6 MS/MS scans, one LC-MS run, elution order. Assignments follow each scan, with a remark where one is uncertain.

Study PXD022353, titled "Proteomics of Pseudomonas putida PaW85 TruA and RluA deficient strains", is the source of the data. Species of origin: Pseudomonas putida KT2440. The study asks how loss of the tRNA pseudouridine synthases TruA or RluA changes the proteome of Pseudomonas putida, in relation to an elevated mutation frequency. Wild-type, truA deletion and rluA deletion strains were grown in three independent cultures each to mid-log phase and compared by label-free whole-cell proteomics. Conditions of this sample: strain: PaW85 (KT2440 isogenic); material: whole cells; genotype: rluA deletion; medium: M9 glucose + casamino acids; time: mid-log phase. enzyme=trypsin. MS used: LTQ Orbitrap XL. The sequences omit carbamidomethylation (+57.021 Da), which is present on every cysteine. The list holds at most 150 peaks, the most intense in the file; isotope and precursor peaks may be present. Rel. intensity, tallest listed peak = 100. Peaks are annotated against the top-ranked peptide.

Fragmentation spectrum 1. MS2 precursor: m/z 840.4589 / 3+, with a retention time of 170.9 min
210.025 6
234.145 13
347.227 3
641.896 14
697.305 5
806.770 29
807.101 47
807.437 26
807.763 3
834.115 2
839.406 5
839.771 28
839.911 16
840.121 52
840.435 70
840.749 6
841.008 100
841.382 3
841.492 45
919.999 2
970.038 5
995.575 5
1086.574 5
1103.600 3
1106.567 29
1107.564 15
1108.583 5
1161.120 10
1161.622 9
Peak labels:
y2: 234.145
y3: 347.227
y22+++: 806.770
y22+++ M+1: 807.101
y22+++ M+2: 807.437
precursor-NH3+++: 834.115
y17++: 970.038
y20++: 1103.600
y21++: 1161.120
y21++ M+1: 1161.622
Proposed sequence: VPDGPLTSQLQHLKEGDEIIISK picked at isotope +2 - low
Observed mass: 2518.355 Da (M+2 peak)

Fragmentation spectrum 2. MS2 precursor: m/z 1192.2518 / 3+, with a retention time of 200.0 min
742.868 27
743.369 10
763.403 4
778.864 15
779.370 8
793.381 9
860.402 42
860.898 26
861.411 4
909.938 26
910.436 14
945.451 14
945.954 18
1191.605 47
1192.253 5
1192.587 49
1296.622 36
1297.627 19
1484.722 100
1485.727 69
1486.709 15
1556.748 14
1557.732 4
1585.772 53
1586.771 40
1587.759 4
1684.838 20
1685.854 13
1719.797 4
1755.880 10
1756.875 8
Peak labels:
y13++: 742.868
y13++ M+1: 743.369
b7: 763.403
b14++: 778.864
b14++ M+1: 779.370
y14++: 793.381
b15++: 860.402
b15++ M+1: 860.898
b16++: 909.938
b16++ M+1: 910.436
b17++: 945.451
b17++ M+1: 945.954
b12: 1296.622
b12 M+1: 1297.627
y13: 1484.722
y13 M+1: 1485.727
b14: 1556.748
y14: 1585.772
y14 M+1: 1586.771
y15: 1684.838
y15 M+1: 1685.854
b15: 1719.797
y16: 1755.880
y16 M+1: 1756.875
Proposed sequence: SSYGVLRPFSSDPYYVAVTPDESFALDATKYK picked at isotope +1 - high
Theoretical neutral mass: 3572.7351 Da | Protein match: Uncharacterized protein (PP_1246, Q88NG3) | Observed mass: 3573.734 Da (M+1 peak)

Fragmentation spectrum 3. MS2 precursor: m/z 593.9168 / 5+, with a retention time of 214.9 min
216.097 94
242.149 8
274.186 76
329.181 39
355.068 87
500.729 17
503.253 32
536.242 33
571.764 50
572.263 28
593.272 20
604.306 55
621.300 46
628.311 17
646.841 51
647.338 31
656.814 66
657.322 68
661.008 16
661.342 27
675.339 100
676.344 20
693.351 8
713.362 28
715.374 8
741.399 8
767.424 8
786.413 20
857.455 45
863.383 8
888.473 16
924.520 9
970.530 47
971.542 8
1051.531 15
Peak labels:
internal TN: 216.097
internal AAV: 242.149
y2: 274.186
b8++: 500.729
y4: 503.253
b9++: 536.242
b10++: 571.764
b10++ M+1: 572.263
y5: 604.306
b11++: 621.300
b12++: 656.814
y6-H2O: 657.322
b19+++: 661.008
b19+++ M+1: 661.342
y6: 675.339
y6 M+1: 676.344
b20+++: 693.351
b13++: 713.362
b7: 863.383
Proposed sequence: ARDEEYVHAAVALADKLGAPLVATNDVR picked at isotope +1 - high
Theoretical neutral mass: 2963.5465 Da | Protein match: DNA polymerase III subunit alpha (dnaEA, Q88MG5) | Observed mass: 2964.548 Da (M+1 peak)

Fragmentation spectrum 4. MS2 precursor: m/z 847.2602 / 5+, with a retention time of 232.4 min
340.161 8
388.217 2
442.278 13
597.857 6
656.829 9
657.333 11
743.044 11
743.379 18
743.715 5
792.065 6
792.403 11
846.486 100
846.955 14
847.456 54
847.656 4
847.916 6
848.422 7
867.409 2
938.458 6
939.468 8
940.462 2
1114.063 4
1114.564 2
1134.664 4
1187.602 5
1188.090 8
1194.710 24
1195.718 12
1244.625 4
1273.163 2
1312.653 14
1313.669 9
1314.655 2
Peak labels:
internal GPGQ: 340.161
y4: 388.217
y12++: 597.857
b19+++: 743.044
b19+++ M+1: 743.379
b19+++ M+2: 743.715
b20+++: 792.065
b20+++ M+1: 792.403
b19++: 1114.063
b19++ M+1: 1114.564
b20++: 1187.602
y12: 1194.710
y12 M+1: 1195.718
b23-NH3++: 1312.653
Proposed sequence: ISNHTDFDPLRLHPQVDLQFIGPGQPIPAADLIILPGSK picked at isotope +2 - low
Observed mass: 4231.265 Da (M+2 peak)

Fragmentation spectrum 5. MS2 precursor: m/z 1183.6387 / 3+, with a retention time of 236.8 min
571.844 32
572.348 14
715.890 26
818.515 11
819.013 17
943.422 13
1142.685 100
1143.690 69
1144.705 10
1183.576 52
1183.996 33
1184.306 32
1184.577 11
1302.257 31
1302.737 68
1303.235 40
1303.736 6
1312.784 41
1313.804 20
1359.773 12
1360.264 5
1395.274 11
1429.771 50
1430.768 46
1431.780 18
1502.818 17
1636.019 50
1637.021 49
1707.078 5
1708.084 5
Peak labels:
y11++: 571.844
y11++ M+1: 572.348
y16++: 818.515
y16++ M+1: 819.013
b9: 943.422
y11: 1142.685
y11 M+1: 1143.690
y25++: 1302.737
y25++ M+1: 1303.235
y25++ M+2: 1303.736
y13: 1312.784
y26++: 1359.773
y26++ M+1: 1360.264
y27++: 1395.274
y29++: 1502.818
y16: 1636.019
y16 M+1: 1637.021
y17: 1707.078
y17 M+1: 1708.084
Proposed sequence: AVGEWSQANPQ[Deamidated]EVTDQVAPLLGLPAGITLTSVKR picked at isotope +2 - very low; alternatively AVGEWSQANPQEVTDQ[Deamidated]VAPLLGLPAGITLTSVKR picked at isotope +2 - very low
Observed mass: 3547.894 Da (M+2 peak)

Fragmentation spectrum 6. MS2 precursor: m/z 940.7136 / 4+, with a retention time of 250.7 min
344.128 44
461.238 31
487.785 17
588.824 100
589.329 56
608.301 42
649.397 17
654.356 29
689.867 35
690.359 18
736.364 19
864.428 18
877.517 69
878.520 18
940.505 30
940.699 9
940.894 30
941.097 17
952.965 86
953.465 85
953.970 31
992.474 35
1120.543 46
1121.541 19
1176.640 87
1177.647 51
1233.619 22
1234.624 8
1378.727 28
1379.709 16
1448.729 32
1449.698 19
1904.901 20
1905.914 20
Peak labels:
internal PMD: 344.128
y4: 461.238
b9++: 487.785
b11++: 588.824
b11++ M+1: 589.329
y5: 608.301
b6: 649.397
b12++: 654.356
b13++: 689.867
y6: 736.364
y7: 864.428
b8: 877.517
b8 M+1: 878.520
y16++: 952.965
y16++ M+1: 953.465
y16++ M+2: 953.970
y8: 992.474
y9: 1120.543
y9 M+1: 1121.541
b11: 1176.640
b11 M+1: 1177.647
y10: 1233.619
y10 M+1: 1234.624
b13: 1378.727
y12: 1448.729
y16: 1904.901
y16 M+1: 1905.914
Proposed sequence: VSLVHIVEPMAMAFGGDVPMDLSQLQQQQFDQAK picked at isotope +2 - high
Theoretical neutral mass: 3756.8314 Da | Protein match: Universal stress protein (PP_2132, Q88L05) | Observed mass: 3758.825 Da (M+2 peak)